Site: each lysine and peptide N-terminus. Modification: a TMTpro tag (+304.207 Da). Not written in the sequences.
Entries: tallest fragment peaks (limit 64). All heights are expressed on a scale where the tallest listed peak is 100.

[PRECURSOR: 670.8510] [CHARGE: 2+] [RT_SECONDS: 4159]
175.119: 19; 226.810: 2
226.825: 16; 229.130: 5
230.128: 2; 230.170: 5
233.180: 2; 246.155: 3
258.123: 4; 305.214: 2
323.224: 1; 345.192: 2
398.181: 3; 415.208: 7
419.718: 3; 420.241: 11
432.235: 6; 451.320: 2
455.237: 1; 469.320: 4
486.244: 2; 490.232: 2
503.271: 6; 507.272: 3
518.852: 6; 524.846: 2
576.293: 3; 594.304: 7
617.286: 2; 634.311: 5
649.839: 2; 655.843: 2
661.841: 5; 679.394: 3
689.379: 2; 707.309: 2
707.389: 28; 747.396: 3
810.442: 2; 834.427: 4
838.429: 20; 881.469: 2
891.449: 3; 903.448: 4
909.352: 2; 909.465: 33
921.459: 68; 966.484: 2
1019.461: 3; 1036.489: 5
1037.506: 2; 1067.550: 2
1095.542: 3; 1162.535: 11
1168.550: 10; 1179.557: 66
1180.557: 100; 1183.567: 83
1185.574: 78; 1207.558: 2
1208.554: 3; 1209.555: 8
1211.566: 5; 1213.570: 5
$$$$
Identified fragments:
175.119  y1
246.155  y2
432.235  y3
503.271  y4
634.311  y5
747.396  y6
834.427  y7
921.459  y8
420.241  b1
507.272  b2
594.304  b3
707.389  b4
838.429  b5
909.465  b6
1095.542  b7
229.130  y2-NH3
415.208  y3-NH3
486.244  y4-NH3
617.286  y5-NH3
903.448  y8-H2O
576.293  b3-H2O
689.379  b4-H2O
891.449  b6-H2O
679.394  a4
881.469  a6
1067.550  a7
661.841  p-H2O(2+)
305.214  intact tag
Proposed peptides:
- DSSLMAWAR (very strong, 99%)
Modifications: only the fixed ones
Calculated monoisotopic mass: 1339.6879 Da
Intensity explained: 37%
Backbone bonds with an ion: 8 of 8
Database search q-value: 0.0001
Residues the ladder does not order: none

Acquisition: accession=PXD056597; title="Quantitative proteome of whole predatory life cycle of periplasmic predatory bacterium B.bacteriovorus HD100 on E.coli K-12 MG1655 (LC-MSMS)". Species: Bdellovibrio bacteriovorus HD100. Sample conditions: strain: HD100 and K-12 MG1655; material: cell pellet; genotype: wild type; medium: Ca/HEPES buffer. Protease: trypsin. Instrument: Orbitrap Fusion Lumos.